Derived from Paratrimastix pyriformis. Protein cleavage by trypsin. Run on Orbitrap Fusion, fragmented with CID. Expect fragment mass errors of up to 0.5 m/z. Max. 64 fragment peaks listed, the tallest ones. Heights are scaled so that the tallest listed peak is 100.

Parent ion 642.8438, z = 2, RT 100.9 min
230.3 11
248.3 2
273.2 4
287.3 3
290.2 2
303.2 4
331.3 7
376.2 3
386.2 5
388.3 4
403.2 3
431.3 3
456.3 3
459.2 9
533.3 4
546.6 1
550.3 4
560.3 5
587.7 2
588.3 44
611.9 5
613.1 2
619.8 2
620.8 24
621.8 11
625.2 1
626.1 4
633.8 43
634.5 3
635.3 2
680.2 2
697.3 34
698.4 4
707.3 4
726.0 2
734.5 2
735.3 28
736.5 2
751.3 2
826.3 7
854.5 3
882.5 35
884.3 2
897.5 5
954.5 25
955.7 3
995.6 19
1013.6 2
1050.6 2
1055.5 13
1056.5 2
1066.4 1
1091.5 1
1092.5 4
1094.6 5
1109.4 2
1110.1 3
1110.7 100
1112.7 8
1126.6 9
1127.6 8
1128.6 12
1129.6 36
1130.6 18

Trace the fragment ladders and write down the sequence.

The precursor is at m/z 642.8438, its charge is 2+, and its neutral mass is 1283.673 Da.

We read the y series from the C-terminus, starting from water plus a proton (19.018):
y2 290.2: +271.2 = a gap, perhaps D + R
y3 403.2: +113.0 = L/I
y4 550.3: +147.1 = F
y5 697.3: +147.0 = F
y6 826.3: +129.0 = E
y7 897.5: +71.2 = A
y8 954.5: +57.0 = G
From the last y ion to the intact peptide (MH+): 330.2 = T with the terminal +229.16

Take a proton (1.007) as the start and read the b series from the N-terminus:
b1 331.3: +330.3 = T with the terminal +229.16
b2 388.3: +57.0 = G
b3 459.2: +70.9 = A
b4 588.3: +129.1 = E
b5 735.3: +147.0 = F
b6 882.5: +147.2 = F
b7 995.6: +113.1 = L/I
b8 1110.7: +115.1 = D
Spacing between the final b ion and MH+ minus water: 156.0 = R

Calculated mass 1283.671 Da; matched peptide [TMT6plex]-TGAEFFLDR. Telling L from I takes more than these masses.

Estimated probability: 99%
Interpreted peaks: 290.2 [y2]; 303.2 [a1]; 331.3 [b1]; 386.2 [y3-NH3]; 388.3 [b2]; 403.2 [y3]; 431.3 [a3]; 459.2 [b3]; 533.3 [y4-NH3]; 550.3 [y4]; 560.3 [a4]; 588.3 [b4]; 633.8 [prec-H2O 2+]; 697.3 [y5]; 698.4 [y5 iso1]; 735.3 [b5]; 826.3 [y6]; 854.5 [a6]; 882.5 [b6]; 897.5 [y7]; 954.5 [y8]; 995.6 [b7]; 1092.5 [b8-H2O]; 1110.7 [b8]